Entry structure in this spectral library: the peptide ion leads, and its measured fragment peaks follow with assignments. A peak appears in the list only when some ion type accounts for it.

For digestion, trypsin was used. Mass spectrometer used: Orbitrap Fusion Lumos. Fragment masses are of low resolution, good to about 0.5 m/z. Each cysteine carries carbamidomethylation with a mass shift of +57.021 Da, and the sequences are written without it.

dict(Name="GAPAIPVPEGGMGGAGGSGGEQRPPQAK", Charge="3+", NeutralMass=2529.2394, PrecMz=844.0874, moz=[226.22, 269.19, 297.13, 382.27, 410.26, 540.35, 635.12, 642.37, 696.45, 727.51, 821.43, 825.30, 850.11, 914.69, 954.15, 963.26, 1061.30, 1067.73, 1211.57, 1268.75, 1339.78, 1396.83, 1453.79, 1698.93, 1925.00], intensity=[4, 2, 10, 6, 7, 5, 4, 9, 5, 3, 2, 12, 11, 3, 11, 100, 86, 4, 3, 7, 2, 3, 7, 5, 6], ann=["b3", "a4", "b4", "a5", "b5", "y5", "y13^2", "y21^3", "y6", "y16^2", "y18^2", "y27^3", "y19^2", "y20^2", "y21-H2O^2", "y21^2", "y23^2", "y10", "y12", "y13", "y14", "y15", "y16", "y19", "y21"])
Confidence: 0.99

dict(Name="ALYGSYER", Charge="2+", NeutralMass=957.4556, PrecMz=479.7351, moz=[157.06, 175.10, 185.13, 387.84, 467.29, 554.27, 593.30, 611.30, 774.41, 887.50], intensity=[17, 3, 7, 7, 3, 12, 4, 58, 100, 3], ann=["a2 or y1-H2O", "y1", "b2", "y6^2", "y3", "y4", "y5-H2O", "y5", "y6", "y7"])
Confidence: 0.99

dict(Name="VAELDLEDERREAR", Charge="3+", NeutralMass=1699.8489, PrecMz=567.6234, moz=[171.18, 246.16, 300.20, 408.92, 413.15, 466.40, 511.12, 513.28, 528.35, 534.88, 587.56, 635.94, 645.01, 701.56, 728.44, 766.12, 792.66, 801.61], intensity=[8, 5, 5, 14, 5, 7, 19, 5, 5, 27, 17, 10, 32, 39, 7, 74, 40, 100], ann=["b2", "y2", "b3", "y6^2", "b4", "y7^2", "y12^3", "y4-H2O", "b5", "y13^3", "y9^2", "y10-H2O^2", "y10^2", "y11^2", "b12^2", "y12^2", "y13-H2O^2", "y13^2"])
Confidence: 0.99

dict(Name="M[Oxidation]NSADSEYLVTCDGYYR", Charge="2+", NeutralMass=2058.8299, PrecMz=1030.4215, moz=[175.19, 262.08, 331.14, 338.24, 349.21, 402.16, 518.19, 535.19, 558.29, 604.33, 622.40, 673.28, 734.21, 751.30, 816.37, 833.41, 897.41, 914.47, 916.47, 934.41, 999.44, 1033.49, 1128.64, 1146.56, 1309.64, 1420.75, 1438.72, 1507.79, 1525.73, 1622.75, 1640.76, 1693.82, 1711.79, 1780.84, 1798.81], intensity=[6, 17, 6, 5, 10, 5, 3, 9, 45, 4, 3, 9, 5, 5, 3, 24, 4, 5, 4, 100, 3, 68, 4, 64, 71, 5, 30, 6, 54, 6, 54, 4, 32, 5, 27], ann=["y1", "b2", "b3-H2O", "y2", "b3", "b4-H2O", "b5-NH3", "b5", "y4", "b6-H2O", "b6", "y5", "b7-NH3", "b7", "y6-NH3", "y6", "b8-NH3", "b8", "y7-H2O", "y7", "a9", "y8", "y9-H2O", "y9", "y10", "y11-H2O", "y11", "y12-H2O", "y12", "y13-H2O", "y13", "y14-H2O", "y14", "y15-H2O", "y15"])
Confidence: 0.99